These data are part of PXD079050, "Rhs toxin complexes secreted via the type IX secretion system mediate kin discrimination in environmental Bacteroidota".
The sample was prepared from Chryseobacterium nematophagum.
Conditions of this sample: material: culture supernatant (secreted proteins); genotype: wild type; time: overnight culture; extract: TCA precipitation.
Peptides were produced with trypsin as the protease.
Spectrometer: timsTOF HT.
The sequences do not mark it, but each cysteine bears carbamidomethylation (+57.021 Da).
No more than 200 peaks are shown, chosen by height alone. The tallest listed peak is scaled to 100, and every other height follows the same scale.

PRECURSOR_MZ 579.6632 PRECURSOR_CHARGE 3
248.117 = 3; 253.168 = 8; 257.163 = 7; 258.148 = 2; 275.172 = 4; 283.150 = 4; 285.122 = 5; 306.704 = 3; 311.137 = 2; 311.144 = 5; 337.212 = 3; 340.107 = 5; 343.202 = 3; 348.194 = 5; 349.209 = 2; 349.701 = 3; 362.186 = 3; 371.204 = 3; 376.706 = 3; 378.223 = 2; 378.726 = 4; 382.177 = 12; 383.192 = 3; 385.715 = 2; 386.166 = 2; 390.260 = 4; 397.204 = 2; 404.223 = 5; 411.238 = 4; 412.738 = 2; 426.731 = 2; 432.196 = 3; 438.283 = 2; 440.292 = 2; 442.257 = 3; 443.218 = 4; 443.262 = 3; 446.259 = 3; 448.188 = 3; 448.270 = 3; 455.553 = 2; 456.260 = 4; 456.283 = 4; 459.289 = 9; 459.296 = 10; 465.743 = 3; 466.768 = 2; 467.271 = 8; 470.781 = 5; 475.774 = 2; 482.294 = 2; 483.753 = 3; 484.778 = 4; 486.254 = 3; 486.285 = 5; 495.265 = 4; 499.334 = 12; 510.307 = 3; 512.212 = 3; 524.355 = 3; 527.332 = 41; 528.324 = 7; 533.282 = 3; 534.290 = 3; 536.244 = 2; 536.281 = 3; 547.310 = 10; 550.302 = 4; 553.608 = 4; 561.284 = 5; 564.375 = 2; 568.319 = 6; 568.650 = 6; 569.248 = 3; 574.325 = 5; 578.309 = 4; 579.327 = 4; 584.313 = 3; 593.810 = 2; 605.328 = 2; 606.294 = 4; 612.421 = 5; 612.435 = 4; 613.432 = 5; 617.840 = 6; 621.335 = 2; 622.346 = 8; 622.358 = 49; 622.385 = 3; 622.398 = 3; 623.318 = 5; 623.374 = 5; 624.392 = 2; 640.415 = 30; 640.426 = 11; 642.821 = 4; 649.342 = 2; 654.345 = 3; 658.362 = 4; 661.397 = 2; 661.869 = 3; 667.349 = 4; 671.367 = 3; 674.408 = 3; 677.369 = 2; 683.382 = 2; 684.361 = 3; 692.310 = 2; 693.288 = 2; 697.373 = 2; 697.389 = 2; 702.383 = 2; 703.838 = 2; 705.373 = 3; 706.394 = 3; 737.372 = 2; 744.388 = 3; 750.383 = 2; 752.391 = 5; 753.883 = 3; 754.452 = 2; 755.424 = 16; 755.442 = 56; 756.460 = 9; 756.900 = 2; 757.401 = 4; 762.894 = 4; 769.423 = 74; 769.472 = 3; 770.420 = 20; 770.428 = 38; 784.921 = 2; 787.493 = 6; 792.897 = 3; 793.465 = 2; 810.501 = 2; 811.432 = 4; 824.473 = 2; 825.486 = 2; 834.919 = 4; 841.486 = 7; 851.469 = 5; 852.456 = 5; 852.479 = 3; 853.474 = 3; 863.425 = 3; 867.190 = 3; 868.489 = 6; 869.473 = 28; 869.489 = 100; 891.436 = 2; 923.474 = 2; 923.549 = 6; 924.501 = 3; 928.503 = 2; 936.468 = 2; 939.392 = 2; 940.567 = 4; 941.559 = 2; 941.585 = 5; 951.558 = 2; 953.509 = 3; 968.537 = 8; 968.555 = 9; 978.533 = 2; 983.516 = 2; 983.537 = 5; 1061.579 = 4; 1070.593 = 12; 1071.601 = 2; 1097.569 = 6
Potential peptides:
1. LRVSAIDNVFYAIQK - secure
PTMs: none
Elemental formula: C80H129N21O22
Precursor mass error: +3.3 ppm
Matched intensity: 51%
Bonds covered: 8 of 14
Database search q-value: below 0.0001
Precursor neutral mass: 1735.968 Da
Residues the ladder does not order: L1-A5, A12-I13, Q14-K15
Labelled peaks: b2-NH3 at 253.168, y2-H2O at 257.163, y2-NH3 at 258.148, y2 at 275.172, internal-FY at 311.137, internal-YAI at 348.194, y6-NH3^2+ at 376.706, b7^2+ at 378.223, internal-FYA at 382.177, b8-NH3^2+ at 426.731, b4-H2O at 438.283, y4 at 459.289, b9-H2O^2+ at 475.774, b9^2+ at 484.778, internal-FYAI at 495.265, a5 at 499.334, b5-NH3 at 510.307, b5 at 527.332, y5-NH3 at 605.328, a6 at 612.421, y5 at 622.358, b6-H2O at 622.398, b6 at 640.415, y6-NH3 at 752.391, b7 at 755.442, y6 at 769.423, y6 13C at 770.420, y6 13C at 770.428, a8 at 841.486, b8-H2O at 851.469, b8-NH3 at 852.456, b8-H2O 13C at 852.479, y7 at 868.489, b8 at 869.489, b9 at 968.555, y9 at 1097.569